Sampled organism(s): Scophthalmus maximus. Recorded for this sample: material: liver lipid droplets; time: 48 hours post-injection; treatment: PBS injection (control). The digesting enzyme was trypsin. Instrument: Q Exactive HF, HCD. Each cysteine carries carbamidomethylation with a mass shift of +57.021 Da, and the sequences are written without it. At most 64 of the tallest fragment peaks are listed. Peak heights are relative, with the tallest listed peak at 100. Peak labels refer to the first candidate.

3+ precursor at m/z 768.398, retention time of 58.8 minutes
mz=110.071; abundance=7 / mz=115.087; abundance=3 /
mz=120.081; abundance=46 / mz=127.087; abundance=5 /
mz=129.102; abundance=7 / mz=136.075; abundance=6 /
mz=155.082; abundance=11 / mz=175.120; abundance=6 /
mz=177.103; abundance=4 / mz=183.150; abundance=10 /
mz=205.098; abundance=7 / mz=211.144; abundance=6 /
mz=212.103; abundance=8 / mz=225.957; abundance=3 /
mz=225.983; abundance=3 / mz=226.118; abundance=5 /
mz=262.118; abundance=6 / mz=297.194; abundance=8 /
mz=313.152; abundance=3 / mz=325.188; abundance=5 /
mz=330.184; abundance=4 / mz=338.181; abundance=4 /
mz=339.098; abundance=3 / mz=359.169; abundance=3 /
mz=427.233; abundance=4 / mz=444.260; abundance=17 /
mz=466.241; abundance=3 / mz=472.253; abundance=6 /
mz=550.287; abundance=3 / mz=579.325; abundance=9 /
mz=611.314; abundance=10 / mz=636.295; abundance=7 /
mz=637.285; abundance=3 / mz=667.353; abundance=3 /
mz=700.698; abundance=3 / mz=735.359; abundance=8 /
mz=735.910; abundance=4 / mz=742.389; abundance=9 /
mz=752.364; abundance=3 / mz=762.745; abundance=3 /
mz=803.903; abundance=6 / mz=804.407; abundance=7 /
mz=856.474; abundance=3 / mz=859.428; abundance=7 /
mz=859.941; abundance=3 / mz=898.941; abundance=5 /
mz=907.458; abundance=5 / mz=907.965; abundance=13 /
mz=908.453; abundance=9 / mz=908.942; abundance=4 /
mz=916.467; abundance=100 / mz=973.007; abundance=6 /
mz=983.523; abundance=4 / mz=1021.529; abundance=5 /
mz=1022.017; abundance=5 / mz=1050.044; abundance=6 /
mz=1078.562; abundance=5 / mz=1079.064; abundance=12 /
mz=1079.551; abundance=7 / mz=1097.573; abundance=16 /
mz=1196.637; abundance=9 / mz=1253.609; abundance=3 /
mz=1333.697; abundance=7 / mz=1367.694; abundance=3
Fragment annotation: -
Proposed sequence: no reliable match